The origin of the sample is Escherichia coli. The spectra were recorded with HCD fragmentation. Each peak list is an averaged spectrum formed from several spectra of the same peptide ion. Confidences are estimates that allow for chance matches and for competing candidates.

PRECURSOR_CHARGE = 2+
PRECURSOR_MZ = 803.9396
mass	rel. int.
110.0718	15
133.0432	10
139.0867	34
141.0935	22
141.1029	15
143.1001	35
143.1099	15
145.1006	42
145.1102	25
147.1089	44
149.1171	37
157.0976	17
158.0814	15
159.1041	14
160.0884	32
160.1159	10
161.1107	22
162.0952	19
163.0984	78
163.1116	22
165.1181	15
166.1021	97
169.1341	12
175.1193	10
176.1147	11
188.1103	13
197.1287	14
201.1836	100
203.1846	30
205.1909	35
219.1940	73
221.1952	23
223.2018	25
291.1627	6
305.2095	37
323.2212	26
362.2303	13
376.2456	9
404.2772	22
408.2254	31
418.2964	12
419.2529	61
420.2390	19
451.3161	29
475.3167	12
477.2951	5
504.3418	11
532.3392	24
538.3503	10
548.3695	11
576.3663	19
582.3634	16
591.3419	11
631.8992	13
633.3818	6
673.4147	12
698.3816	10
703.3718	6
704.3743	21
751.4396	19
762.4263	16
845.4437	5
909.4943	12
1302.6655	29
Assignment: [+304.2054]-NITEFC[+57.0215]SK[+304.2054]
Estimated confidence: very likely
Mods: an iTRAQ 8-plex tag on the N-terminus, carbamidomethylation on C6 and an iTRAQ 8-plex tag on K8
Matched intensity: 15%
Source protein: Transcriptional regulatory protein YpdB (ypdB, P0AE39)
Residues: 179-186
Species: Escherichia coli
Annotation:
ion	m/z
imm C(cam)	133.04
cleaved tag	305.21
b1	419.25
y1	451.32
a2	504.34
b2	532.34
y2	538.35
b3	633.38
y3	698.38
b4	762.43
y4	845.44
b5	909.49